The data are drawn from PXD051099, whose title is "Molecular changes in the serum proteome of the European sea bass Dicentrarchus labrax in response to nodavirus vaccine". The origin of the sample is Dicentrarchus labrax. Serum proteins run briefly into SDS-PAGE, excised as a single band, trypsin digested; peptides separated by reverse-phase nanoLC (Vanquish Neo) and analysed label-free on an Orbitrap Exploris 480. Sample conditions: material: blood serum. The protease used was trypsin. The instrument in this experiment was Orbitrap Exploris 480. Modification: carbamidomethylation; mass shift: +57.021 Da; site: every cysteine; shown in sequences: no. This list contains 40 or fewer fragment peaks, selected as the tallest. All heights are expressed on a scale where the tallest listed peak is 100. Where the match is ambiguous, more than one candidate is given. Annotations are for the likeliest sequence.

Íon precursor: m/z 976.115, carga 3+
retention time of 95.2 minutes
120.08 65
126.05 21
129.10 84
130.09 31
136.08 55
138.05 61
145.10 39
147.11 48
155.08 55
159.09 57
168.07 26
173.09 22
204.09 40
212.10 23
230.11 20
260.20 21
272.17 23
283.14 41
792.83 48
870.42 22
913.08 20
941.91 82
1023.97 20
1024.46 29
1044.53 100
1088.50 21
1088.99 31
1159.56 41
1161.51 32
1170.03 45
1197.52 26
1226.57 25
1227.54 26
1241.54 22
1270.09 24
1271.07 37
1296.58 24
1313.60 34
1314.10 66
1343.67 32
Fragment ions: nothing assigned
Call: unknown
Neutral mass: 2925.323 Da